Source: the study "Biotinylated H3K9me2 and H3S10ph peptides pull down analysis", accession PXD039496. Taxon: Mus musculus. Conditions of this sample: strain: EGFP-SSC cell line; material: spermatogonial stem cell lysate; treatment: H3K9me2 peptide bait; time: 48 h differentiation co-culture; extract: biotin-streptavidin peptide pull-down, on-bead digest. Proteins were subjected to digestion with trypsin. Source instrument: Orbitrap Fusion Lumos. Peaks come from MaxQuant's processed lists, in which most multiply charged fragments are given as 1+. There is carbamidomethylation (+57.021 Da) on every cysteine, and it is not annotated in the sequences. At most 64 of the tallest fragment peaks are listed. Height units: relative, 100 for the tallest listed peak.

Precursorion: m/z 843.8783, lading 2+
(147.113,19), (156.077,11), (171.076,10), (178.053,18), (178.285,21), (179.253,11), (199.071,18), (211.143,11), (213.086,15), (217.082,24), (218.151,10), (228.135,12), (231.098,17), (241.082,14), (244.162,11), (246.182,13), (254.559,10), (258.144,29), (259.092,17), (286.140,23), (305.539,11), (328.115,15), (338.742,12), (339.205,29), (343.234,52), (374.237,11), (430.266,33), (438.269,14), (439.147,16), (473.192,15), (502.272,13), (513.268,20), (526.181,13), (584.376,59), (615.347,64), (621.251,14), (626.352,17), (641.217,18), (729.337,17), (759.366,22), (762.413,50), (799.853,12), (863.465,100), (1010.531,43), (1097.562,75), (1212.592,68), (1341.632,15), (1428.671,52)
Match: EESEDSFTFGQSPVK, confident
Modified residues: none
Calculated mass: 1685.7421 Da
Share of listed intensity explained: 58%
Bonds covered: 12 of 14
Protein: S1 RNA-binding domain-containing protein 1 (Srbd1, Q497V5)
Residues: 163-177
Taxon: Mus musculus
Order not shown by the fragments: G10-Q11
Interpreted peaks: 147.11 [y1], 199.07 [ES-H2O internal], 217.08 [ES internal], 231.10 [a2], 241.08 [b2-H2O], 246.18 [y2], 259.09 [b2], 328.12 [b3-H2O], 343.23 [y3], 430.27 [y4], 615.35 [y6], 762.41 [y7], 863.47 [y8], 1010.53 [y9], 1097.56 [y10], 1212.59 [y11], 1341.63 [y12], 1428.67 [y13]